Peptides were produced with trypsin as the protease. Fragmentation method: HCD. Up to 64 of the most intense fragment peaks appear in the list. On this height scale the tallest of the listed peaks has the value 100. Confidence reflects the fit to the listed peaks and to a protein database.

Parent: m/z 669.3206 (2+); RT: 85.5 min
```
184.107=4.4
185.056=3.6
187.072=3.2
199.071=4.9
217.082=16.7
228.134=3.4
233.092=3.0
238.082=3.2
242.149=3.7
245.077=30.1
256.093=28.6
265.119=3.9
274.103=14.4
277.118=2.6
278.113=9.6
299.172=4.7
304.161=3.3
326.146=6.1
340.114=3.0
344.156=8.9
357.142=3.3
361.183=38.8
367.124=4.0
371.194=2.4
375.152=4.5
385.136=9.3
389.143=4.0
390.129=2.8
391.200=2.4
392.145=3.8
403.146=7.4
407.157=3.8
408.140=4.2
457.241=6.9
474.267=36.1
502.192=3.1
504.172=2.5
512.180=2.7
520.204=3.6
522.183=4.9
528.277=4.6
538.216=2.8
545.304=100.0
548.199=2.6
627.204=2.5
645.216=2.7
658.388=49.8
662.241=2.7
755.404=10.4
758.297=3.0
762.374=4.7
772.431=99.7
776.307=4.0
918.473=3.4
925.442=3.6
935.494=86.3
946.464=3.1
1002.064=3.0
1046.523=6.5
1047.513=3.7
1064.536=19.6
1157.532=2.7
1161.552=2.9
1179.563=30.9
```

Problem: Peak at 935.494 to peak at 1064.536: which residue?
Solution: With a residue mass of 129.043, glutamate (E) matches the gap of 129.042.

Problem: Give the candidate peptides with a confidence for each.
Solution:
- GTDEYNIALGER: high

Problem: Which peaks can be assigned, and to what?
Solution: 187.072 internal GE | 199.071 internal TD-H2O | 217.082 internal TD | 228.134 internal NI | 242.149 internal ALG | 245.077 internal DE | 256.093 b3-H2O | 274.103 b3 | 278.113 internal YN | 299.172 internal NIA | 304.161 y2 | 344.156 y3-NH3 | 361.183 y3 | 371.194 internal ALGE | 375.152 a4 | 385.136 b4-H2O | 389.143 internal EYN-H2O | 390.129 internal DEY-H2O | 391.200 internal YNI | 403.146 b4 | 407.157 internal EYN | 408.140 internal DEY | 457.241 y4-NH3 | 474.267 y4 | 522.183 internal DEYN | 528.277 y5-NH3 | 545.304 y5 | 548.199 b5-H2O | 658.388 y6 | 662.241 b6-H2O | 755.404 y7-NH3 | 772.431 y7 | 776.307 b7-NH3 | 918.473 y8-NH3 | 935.494 y8 | 1046.523 y9-H2O | 1047.513 y9-NH3 | 1064.536 y9 | 1161.552 y10-H2O | 1179.563 y10